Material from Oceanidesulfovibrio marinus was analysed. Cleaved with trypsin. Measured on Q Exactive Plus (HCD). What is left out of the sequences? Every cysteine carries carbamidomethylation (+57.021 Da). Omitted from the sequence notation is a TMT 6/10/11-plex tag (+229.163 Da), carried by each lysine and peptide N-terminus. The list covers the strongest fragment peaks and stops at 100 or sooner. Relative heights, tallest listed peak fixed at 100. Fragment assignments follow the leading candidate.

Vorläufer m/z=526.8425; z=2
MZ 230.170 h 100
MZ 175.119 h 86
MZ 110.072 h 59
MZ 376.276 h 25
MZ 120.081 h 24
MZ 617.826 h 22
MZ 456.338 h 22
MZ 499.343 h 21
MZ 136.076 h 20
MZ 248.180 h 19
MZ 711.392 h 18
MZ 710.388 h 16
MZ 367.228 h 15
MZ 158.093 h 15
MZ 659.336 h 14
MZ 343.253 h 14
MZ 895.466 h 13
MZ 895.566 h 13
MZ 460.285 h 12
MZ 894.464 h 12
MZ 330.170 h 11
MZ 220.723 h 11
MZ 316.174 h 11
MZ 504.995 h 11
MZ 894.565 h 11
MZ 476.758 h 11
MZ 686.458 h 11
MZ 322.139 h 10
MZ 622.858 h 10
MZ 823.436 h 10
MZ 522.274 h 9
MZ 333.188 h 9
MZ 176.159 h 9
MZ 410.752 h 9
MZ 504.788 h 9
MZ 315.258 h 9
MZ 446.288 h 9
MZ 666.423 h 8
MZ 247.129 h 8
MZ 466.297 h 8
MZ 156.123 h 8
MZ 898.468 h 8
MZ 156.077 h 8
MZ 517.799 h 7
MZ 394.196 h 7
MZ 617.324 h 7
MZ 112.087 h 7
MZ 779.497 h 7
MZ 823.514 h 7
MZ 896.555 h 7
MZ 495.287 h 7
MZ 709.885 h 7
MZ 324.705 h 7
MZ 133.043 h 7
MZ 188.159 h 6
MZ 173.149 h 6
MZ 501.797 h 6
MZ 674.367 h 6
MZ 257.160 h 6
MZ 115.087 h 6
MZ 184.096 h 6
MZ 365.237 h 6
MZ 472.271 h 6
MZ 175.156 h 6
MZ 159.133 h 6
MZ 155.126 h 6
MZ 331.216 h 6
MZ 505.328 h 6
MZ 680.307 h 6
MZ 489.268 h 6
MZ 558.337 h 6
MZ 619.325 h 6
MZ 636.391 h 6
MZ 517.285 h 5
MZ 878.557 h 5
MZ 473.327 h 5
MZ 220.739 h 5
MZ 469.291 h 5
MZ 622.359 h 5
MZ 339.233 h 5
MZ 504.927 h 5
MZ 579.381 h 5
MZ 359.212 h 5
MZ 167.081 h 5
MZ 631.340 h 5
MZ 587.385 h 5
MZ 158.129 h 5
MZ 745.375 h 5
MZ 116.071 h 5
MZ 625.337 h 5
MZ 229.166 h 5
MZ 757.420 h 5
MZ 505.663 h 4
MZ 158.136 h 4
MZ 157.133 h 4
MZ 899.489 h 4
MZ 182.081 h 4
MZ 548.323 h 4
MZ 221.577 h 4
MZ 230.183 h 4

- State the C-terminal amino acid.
  R (arginine).

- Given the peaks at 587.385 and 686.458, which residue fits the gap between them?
  That is a gap of 99.073, so it matches valine (V) (residue mass 99.068).

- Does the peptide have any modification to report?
  The answer is no.

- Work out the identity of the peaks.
    175.12 y1 +R
  587.39 y5
  686.46 y6 +V
  367.23 b1 +H
  466.30 b2 +V
  579.38 b3 +L
  779.50 b5 +SI
  878.56 b6 +V
  158.09 y1-NH3
  257.16 y2-NH3
  324.71 b4-H2O++
  339.23 a1
  110.07 H immonium
  112.09 R-NH3 immonium
  230.17 intact tag

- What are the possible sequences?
  HVLSIVR
Reliability: 99%
Other candidates: none close

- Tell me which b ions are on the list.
  b1, b2, b3, b5 and b6.

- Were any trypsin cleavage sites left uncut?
  None present.

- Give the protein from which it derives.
  Trk system potassium uptake protein TrkA (E8L03_00210, A0ABX6NCG1), residues 112 to 118; the same sequence is also encoded elsewhere (other genes: 1).